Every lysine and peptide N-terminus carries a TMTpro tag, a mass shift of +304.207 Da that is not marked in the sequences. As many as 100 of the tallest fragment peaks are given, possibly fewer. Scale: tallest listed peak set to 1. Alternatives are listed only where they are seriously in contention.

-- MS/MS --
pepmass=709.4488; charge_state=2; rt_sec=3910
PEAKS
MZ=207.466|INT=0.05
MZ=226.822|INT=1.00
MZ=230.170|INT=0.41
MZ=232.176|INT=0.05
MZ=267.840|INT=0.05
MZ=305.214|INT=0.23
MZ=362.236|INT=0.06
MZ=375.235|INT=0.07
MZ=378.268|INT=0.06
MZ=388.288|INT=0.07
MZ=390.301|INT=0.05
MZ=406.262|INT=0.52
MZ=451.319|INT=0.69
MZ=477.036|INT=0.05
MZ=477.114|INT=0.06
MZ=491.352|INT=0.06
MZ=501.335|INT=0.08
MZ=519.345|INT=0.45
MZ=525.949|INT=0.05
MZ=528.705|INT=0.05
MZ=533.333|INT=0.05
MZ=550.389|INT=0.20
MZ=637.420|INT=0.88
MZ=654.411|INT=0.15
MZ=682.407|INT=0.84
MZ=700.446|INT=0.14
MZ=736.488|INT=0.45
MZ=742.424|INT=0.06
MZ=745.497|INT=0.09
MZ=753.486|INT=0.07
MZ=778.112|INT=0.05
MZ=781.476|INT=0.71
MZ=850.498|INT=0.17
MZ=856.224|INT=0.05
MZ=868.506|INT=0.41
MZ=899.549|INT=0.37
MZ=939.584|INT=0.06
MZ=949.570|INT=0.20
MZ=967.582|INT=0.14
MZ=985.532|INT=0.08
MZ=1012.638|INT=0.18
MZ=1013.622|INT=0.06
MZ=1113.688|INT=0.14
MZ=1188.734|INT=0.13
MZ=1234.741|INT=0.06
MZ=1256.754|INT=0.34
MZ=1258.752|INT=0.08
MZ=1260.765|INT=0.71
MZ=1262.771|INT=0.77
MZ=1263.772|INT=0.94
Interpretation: TLYVSVK
Assignment confidence: 99%
Modified residues: only the fixed ones
Elemental formula: C54[13C]14H114N10[15N]4O17
Error: -0.5 ppm
Bonds covered: 6 of 6
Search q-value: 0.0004
Stretches of unproven order: none
What each peak is: 305.214 [tag ion]; 378.268 [a1]; 406.262 [b1]; 451.319 [y1]; 491.352 [a2]; 501.335 [b2-H2O]; 519.345 [b2]; 550.389 [y2]; 637.420 [y3]; 654.411 [a3]; 682.407 [b3]; 700.446 [p-H2O 2+]; 736.488 [y4]; 753.486 [a4]; 781.476 [b4]; 850.498 [b5-H2O]; 868.506 [b5]; 899.549 [y5]; 939.584 [a6]; 949.570 [b6-H2O]; 967.582 [b6]; 1012.638 [y6]

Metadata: Enzyme used for proteolysis: trypsin. The measurements were made on Orbitrap Fusion Lumos.